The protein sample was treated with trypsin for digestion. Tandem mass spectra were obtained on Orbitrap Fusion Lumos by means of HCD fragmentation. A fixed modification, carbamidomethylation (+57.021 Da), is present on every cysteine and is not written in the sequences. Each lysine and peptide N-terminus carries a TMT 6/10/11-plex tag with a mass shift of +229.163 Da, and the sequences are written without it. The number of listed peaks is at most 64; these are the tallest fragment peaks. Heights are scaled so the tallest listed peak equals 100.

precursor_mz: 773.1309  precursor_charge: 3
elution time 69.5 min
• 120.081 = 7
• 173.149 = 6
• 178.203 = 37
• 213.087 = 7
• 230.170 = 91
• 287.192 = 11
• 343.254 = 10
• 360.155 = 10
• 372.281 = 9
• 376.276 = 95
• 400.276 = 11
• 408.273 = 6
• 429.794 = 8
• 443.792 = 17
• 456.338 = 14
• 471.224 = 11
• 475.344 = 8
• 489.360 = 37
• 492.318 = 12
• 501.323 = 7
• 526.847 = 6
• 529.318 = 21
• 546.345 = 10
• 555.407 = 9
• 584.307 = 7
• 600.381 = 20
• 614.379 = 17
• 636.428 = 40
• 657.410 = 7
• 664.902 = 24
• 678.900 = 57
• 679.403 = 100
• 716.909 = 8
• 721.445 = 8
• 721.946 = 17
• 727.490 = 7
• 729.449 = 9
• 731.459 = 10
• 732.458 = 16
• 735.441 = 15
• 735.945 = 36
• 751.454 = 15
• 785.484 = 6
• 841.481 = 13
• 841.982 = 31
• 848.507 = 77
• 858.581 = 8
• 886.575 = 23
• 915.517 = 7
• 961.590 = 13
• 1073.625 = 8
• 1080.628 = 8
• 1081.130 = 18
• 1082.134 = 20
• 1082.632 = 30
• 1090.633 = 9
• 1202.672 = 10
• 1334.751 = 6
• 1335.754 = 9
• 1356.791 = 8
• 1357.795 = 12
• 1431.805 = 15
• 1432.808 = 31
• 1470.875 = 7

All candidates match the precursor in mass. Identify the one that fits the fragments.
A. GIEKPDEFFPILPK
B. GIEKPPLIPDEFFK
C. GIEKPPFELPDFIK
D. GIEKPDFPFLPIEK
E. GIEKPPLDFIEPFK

C: GIEKPPFELPDFIK. A count of matched b and y ions gives 9 for A, 9 for B, 20 for C, 9 for D and 9 for E.

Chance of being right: 0.99
What each peak is: 120.081 is Imm-F; 213.087 is int. PD; 230.170 is intact tag; 287.192 is b1; 360.155 is int. PDF; 372.281 is a2; 376.276 is y1; 400.276 is b2; 443.792 is b4++; 471.224 is int. PPFE; 489.360 is y2; 492.318 is b5++; 501.323 is a3; 529.318 is b3; 584.307 is int. PPFEL; 614.379 is b7++; 636.428 is y3; 678.900 is b8++; 735.441 is b9++; 751.454 is y4; 841.481 is b11++; 848.507 is y5; 858.581 is a4; 886.575 is b4; 961.590 is y6; 1090.633 is y7; 1334.751 is y9; 1335.754 is y9 iso1; 1356.791 is b8; 1357.795 is b8 iso1; 1431.805 is y10